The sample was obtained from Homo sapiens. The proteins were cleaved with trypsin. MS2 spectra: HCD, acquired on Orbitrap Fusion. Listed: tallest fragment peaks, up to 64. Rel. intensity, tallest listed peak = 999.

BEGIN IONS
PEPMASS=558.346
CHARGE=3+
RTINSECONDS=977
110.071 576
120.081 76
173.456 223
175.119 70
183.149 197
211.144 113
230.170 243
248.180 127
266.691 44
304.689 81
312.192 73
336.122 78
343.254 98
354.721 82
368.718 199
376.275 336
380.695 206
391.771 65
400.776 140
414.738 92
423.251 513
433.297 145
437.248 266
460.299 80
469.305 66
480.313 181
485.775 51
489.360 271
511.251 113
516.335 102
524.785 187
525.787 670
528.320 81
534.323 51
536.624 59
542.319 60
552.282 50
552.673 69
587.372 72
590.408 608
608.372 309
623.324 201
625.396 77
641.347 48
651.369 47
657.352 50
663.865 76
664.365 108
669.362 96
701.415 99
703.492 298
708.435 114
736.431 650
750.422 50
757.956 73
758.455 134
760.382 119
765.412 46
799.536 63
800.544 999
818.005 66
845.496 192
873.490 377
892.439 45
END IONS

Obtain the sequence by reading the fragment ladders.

From precursor m/z 558.346 and charge 3+, the neutral mass comes to 1672.016 Da.

y ions read from the C-terminal end; the starting point is water plus a proton (19.018):
y1 376.275: +357.257 = K(+229.16)
y2 489.360: +113.085 = L/I
y3 590.408: +101.048 = T
y4 703.492: +113.084 = L/I
y5 800.544: +97.052 = P
End of the y ladder to MH+: 872.48 = a gap (residues unknown)

b ladder (N-terminus first), start = proton (1.007):
b1 343.254: +342.247 = L/I with the terminal +229.16
b2 480.313: +137.059 = H
b3 608.372: +128.059 = Q
b4 736.431: +128.059 = Q
b5 873.490: +137.059 = H

Peptide match [TMT6plex]-LHQQHPLTLK[TMT6plex]; calc. mass 1672.019 Da. The steps do not tell L from I, so the letters chosen there are not shown by the ladders.

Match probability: 99%
What each peak is: 800.544 [y5], 736.431 [b4], 590.408 [y3], 110.071 [immonium H], 873.490 [b5], 376.275 [y1], 608.372 [b3], 703.492 [y4], 489.360 [y2], 437.248 [b5(2+)], 230.170 [intact tag], 368.718 [b4(2+)], 183.149 [int. PL-CO], 845.496 [a5], 480.313 [b2], 400.776 [y5(2+)], 708.435 [a4], 211.144 [int. PL], 343.254 [b1], 304.689 [b3(2+)], 460.299 [y6-H2O(2+)], 312.192 [int. PLT], 552.673 [p-NH3(3+)], 469.305 [y6(2+)], 391.771 [y5-H2O(2+)], 542.319 [b7(2+)], 485.775 [b6(2+)]